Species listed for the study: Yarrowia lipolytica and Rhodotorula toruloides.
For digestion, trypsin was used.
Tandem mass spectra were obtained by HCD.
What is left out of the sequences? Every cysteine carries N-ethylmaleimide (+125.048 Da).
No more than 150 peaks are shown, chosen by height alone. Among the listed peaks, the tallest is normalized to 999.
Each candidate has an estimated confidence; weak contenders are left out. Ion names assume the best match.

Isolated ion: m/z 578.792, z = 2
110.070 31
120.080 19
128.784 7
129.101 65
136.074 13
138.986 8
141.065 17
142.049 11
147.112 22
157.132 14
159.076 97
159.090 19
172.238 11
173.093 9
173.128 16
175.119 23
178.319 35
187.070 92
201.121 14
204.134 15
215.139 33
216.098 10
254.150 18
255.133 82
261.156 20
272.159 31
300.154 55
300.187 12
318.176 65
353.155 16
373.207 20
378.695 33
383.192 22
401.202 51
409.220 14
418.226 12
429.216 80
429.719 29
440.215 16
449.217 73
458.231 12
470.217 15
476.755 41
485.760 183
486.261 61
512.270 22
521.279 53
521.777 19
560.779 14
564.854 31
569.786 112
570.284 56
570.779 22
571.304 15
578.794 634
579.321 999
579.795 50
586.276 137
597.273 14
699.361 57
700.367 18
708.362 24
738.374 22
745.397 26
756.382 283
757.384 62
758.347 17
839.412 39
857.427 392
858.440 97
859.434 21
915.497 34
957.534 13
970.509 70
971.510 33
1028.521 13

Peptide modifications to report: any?
Yes. Present: deamidation on N1.

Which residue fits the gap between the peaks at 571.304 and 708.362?
The observed gap, 137.058, agrees with the residue mass of histidine (H), 137.059.

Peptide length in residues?
It has 12 residues.

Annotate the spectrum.
578.794 precursor^2, 857.427 y(9), 756.382 y(8), 485.760 y(10)^2, 586.276 y(6), 569.786 precursor-18^2, 159.076 a(2), 187.070 b(2), 429.216 y(9)^2, 449.217 y(5), 970.509 y(10), 318.176 y(4), 129.101 y(1)-18, 757.384 y(8) 13C, 486.261 y(10)^2 13C, 699.361 y(7), 570.284 precursor-18^2 13C, 300.154 b(3), 521.279 y(11)^2, 401.202 b(4), 476.755 y(10)-18^2, 839.412 b(8), 971.510 y(10) 13C, 378.695 y(8)^2, 215.139 internal LT, 110.070 imm(H), 272.159 a(3), 429.719 y(9)^2 13C, 708.362 b(7), 383.192 b(4)-18, 147.112 y(1), 512.270 y(11)-18^2, 261.156 y(3), 373.207 a(4), 521.777 y(11)^2 13C, 700.367 y(7) 13C, 440.215 b(5)-18, 204.134 y(2), 571.304 b(6), 409.220 internal TGLH, 458.231 b(5)

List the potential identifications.
N(deam)ALTGLHMGGGK (0.99)

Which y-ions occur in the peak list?
y1, y2, y3, y4, y5, y6, y7, y8, y9, y10 and y11.

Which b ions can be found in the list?
b2, b3, b4, b5, b6, b7 and b8.

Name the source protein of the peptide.
Glutamate dehydrogenase (RHTO0S_01e13784g, A0A061AG18, Rhodotorula toruloides), residues 105 to 116; it is shared, with other genes numbering 3.